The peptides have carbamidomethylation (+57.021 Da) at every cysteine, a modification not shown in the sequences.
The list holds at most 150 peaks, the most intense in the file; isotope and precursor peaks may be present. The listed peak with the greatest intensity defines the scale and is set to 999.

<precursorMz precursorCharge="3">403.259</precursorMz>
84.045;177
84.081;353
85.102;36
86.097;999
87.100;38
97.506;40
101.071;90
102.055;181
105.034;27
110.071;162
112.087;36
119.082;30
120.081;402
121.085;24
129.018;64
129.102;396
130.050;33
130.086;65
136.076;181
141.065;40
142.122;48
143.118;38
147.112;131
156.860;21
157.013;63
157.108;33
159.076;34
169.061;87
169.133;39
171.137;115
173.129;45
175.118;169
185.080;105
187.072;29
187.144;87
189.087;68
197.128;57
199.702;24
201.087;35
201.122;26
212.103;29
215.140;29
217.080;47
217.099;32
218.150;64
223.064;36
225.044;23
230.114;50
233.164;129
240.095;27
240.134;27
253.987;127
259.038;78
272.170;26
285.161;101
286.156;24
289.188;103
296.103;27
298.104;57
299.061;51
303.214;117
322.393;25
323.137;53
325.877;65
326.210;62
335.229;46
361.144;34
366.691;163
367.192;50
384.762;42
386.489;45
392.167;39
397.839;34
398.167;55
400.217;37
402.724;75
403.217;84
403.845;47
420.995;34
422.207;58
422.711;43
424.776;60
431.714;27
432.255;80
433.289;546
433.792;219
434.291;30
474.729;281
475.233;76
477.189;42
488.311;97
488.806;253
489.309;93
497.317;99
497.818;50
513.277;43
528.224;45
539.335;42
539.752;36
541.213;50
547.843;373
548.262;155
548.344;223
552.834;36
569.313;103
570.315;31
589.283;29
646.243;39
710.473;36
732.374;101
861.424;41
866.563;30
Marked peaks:
175.118,y1
272.170,y2
335.229,y5^2+
384.762,y6^2+
433.289,y7^2+
497.317,y8^2+
547.843,y9^2+
215.140,b2
157.108,y1-H2O
539.335,y4-NH3
424.776,y7-NH3^2+
488.806,y8-NH3^2+
197.128,b2-H2O
187.144,a2
84.045,immonium Q-NH3
84.081,immonium K-NH3
86.097,immonium L/I
101.071,immonium Q
112.087,immonium R-NH3
87.100,immonium L/I M+1
433.792,y7^2+ M+1
434.291,y7^2+ M+2
489.309,y8-NH3^2+ M+1
497.818,y8^2+ M+1
548.344,y9^2+ M+1
Top candidate: ITQPVLKRPR [very high, 99%]
PTMs: none; Monoisotopic mass: 1206.7561 Da; Explained intensity: 41%; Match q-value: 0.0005; Precursor neutral mass: 1206.755 Da

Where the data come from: The study's record names Homo sapiens and Mus musculus. The protease here was trypsin. Measured on Q Exactive.